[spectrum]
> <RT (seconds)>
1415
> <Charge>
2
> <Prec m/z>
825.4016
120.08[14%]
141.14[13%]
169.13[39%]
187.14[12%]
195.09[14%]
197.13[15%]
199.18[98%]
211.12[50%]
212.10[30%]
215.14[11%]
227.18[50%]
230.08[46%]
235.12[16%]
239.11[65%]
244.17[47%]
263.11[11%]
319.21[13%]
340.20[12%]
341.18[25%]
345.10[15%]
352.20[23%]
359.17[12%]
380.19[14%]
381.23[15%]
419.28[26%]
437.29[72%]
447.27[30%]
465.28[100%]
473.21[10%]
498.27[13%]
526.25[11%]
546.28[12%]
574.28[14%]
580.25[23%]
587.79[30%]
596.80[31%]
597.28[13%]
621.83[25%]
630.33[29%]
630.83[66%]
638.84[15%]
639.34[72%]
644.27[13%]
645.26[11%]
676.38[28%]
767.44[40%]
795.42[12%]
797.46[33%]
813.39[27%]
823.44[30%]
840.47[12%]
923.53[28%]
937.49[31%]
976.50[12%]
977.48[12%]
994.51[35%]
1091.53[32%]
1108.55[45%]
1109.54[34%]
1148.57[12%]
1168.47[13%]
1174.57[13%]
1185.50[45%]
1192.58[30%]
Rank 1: LPFC[Trioxidation]AM[Oxidation]GVSSVIHPK [doubtful, 30%]
Annotation:
imm. F: 120.08
y2+: 244.17
y3+: 381.23
b5+: 580.25
y7+: 767.44
y9+: 923.53

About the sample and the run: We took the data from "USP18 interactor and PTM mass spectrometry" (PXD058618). The sample comes from Homo sapiens. Sample conditions: strain: HEK293T; material: cells (immunoprecipitate gel band); extract: anti-FLAG immunoprecipitation. The peptides result from digestion with trypsin. Note that the data were acquired on Q Exactive HF with HCD fragmentation.